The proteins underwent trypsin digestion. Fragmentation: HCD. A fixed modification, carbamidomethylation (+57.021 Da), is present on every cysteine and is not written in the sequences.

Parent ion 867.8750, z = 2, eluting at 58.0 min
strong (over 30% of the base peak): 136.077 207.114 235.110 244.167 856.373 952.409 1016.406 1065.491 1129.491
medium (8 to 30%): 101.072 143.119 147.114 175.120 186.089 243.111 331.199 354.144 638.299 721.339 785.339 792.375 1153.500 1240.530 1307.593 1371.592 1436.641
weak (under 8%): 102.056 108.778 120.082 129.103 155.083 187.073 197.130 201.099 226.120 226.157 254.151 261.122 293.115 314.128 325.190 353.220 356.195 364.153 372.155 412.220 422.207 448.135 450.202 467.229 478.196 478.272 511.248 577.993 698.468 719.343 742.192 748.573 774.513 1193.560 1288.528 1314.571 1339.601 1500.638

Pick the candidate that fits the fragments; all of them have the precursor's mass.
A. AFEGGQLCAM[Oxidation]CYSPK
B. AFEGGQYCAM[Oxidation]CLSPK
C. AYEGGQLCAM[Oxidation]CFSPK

Candidate C, AYEGGQLCAM[Oxidation]CFSPK. Matched b and y ion counts: 3 for A, 3 for B and 16 for C.

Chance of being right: 99%
Peaks accounted for: imm(Q) 101.072, imm(E) 102.056, imm(F) 120.082, y1-H2O 129.103, imm(Y) 136.077, y1 147.114, int. GQ 186.089, int. EG 187.073, a2 207.114, y2-H2O 226.157, b2 235.110, int. GGQ 243.111, y2 244.167, int. YE 293.115, y3 331.199, int. GGQL 356.195, b3 364.153, int. EGGQ 372.155, a5 450.202, b5 478.196, y4 478.272, y5 638.299, b7 719.343, y6-CH4SO 721.339, y6 785.339, y7-CH4SO 792.375, y7 856.373, y8-CH4SO 952.409, y8 1016.406, y9-CH4SO 1065.491, y9 1129.491, y10-CH4SO 1193.560, y10-NH3 1240.530, y12-CH4SO 1307.593, y11 1314.571, y12 1371.592, y13-CH4SO 1436.641, y13 1500.638